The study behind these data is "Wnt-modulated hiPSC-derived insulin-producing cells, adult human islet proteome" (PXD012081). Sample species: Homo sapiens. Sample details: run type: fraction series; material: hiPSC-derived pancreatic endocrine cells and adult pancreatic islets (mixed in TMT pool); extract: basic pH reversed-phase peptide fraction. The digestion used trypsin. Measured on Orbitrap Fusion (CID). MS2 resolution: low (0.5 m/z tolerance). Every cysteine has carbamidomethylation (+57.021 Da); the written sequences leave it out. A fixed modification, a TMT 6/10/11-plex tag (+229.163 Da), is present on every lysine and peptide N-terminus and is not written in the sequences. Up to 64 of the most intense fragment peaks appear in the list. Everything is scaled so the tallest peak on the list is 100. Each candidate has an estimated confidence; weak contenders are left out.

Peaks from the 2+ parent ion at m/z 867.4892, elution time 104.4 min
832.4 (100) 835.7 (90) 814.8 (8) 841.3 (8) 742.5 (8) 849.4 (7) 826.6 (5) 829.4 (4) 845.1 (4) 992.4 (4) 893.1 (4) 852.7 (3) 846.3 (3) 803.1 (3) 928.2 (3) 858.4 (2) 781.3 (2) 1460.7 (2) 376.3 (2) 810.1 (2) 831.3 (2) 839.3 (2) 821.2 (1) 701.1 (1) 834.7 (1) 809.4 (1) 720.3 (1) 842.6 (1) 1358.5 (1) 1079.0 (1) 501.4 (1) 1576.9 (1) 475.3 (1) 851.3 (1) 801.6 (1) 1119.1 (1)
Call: M[Oxidation]LQCDVPGIVK (0.90)
Chemical formula: C70[13C]8H134N16[15N]2O21S2
Precursor mass error: +1.0 ppm
Explained intensity: 10%
Taxon: Homo sapiens
Order not fixed by the main ion series: M1-D5, P7-I9
Annotation: 376.3 -> y1, 475.3 -> y2, 742.5 -> y5, 841.3 -> y6, 858.4 -> prec-H2O 2+, 893.1 -> b5, 992.4 -> b6